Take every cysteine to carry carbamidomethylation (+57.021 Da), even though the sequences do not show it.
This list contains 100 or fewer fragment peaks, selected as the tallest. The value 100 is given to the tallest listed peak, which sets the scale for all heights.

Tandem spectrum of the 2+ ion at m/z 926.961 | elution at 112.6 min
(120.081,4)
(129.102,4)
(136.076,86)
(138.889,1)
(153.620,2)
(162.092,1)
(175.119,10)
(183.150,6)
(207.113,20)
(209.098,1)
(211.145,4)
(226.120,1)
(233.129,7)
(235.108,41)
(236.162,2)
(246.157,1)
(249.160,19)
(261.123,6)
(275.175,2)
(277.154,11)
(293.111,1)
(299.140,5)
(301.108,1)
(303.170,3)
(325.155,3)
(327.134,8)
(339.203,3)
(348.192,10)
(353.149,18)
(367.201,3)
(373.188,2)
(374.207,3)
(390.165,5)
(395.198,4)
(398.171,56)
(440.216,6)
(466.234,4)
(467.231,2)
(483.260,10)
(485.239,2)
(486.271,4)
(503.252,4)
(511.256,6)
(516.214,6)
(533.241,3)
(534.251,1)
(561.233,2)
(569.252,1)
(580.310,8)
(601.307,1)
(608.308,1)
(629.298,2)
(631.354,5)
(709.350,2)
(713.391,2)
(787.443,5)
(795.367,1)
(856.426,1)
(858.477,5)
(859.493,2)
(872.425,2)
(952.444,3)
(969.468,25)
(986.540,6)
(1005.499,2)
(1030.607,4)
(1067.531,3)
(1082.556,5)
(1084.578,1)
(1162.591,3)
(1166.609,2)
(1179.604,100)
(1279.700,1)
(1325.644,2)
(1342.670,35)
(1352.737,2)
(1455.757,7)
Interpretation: YAYIYPLPYELYER 0.99
Elemental formula: C92H125N17O24; Monoisotopic mass: 1851.9083 Da; Cleavages seen: 11 of 13; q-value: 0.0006; Precursor neutral mass: 1851.907 Da; Order not shown by the fragments: Y1-A2, Y12-E13
Peak annotations: y1 at 175.119 | y3 at 467.231 | y4 at 580.310 | y5 at 709.350 | y6 at 872.425 | y7 at 969.468 | y7²⁺ at 485.239 | y8 at 1082.556 | y9 at 1179.604 | y10 at 1342.670 | y11 at 1455.757 | b2 at 235.108 | b3 at 398.171 | b4 at 511.256 | y7-NH3 at 952.444 | y9-NH3 at 1162.591 | y10-NH3 at 1325.644 | a2 at 207.113 | a4 at 483.260 | internal PL-CO at 183.150 | internal PL at 211.145 | internal YP-CO at 233.129 | internal YI-CO at 249.160 | internal YP at 261.123 | internal YI at 277.154 | internal AYI at 348.192 | internal IYP at 374.207 | internal PYE at 390.165 | internal YIY at 440.216 | internal LPYE at 503.252 | internal PLPYEL at 713.391 | immonium Y at 136.076

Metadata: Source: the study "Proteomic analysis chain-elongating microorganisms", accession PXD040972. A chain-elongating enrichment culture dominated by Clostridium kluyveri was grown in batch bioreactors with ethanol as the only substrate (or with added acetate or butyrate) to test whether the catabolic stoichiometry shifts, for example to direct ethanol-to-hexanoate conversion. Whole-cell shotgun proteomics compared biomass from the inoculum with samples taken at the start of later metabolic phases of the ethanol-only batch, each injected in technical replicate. Sample details: organism: Clostridium kluyveri-dominated enrichment culture; material: cell pellet; medium: mineral medium. Digest: trypsin. Fragment spectra were generated by HCD and measured on Q Exactive.